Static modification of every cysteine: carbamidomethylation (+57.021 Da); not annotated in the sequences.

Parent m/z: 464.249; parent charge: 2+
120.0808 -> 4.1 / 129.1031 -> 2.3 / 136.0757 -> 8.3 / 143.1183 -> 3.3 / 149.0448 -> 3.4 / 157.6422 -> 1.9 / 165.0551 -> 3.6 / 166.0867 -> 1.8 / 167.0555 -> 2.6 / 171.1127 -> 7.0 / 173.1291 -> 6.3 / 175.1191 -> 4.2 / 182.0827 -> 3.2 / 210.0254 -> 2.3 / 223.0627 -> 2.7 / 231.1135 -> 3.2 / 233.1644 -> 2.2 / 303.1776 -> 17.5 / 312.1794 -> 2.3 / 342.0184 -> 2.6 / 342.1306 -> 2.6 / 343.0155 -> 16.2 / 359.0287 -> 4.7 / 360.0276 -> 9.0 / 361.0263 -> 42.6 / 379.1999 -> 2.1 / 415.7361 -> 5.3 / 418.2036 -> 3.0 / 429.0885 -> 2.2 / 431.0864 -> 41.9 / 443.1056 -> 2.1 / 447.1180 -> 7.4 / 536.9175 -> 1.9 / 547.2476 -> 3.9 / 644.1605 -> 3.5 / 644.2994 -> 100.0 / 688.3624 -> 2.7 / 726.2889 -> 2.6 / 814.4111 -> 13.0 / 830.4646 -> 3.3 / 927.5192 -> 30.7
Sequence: IGIPEDQR, probability 99%
Molecular formula: C39H66N12O14; Monoisotopic mass: 926.4821 Da; Source protein: Protein regulator of cytokinesis 1 (PRC1, O43663); Protein positions: 29-36; Measured neutral mass: 926.483 Da; Peptide ends: one end was not made by the enzyme; Stretches of unproven order: none
Marked peaks:
a2: 143.1183
b2: 171.1127
y1: 175.1191
y2: 303.1776
int. PED: 342.1306
y6 2+: 379.1999
y3: 418.2036
y4: 547.2476
y5: 644.2994
y7: 814.4111

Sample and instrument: The sample derives from Homo sapiens. Sample details: strain: HEK293T; material: cell lysate immunoprecipitate; genotype: overexpression of tagged ZMYND8, ubiquitin and SPOP. Protease: trypsin. Which instrument? LTQ Orbitrap Elite. The peak lists were processed by MaxQuant, which moves fragments of known charge to their 1+ m/z.